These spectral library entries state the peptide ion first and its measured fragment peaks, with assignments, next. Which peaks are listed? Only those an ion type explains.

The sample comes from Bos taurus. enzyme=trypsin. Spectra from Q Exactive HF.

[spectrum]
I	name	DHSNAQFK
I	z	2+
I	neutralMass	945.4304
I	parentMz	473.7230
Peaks
(84.045 18) = Imm-Q-NH3,(84.081 47) = Imm-K-NH3,
(101.072 14) = Imm-Q,(110.072 28) = Imm-H,
(120.081 32) = Imm-F,(129.102 61) = y1-H2O,
(130.086 28) = y1-NH3,(147.113 61) = y1,
(202.084 7) = int. SN,(225.100 32) = a2,
(235.082 9) = b2-H2O,(253.094 100) = b2,
(263.106 12) = b5(2+),(273.121 8) = int. SNA,
(294.182 25) = y2,(401.181 10) = int. SNAQ,
(407.201 11) = y7-H2O(2+),(416.210 25) = y7(2+),
(464.718 30) = precursor-H2O(2+),(525.206 10) = b5,
(607.323 9) = y5,(636.242 8) = b6-NH3,
(653.264 18) = b6,(694.351 47) = y6
Est. probability: 99%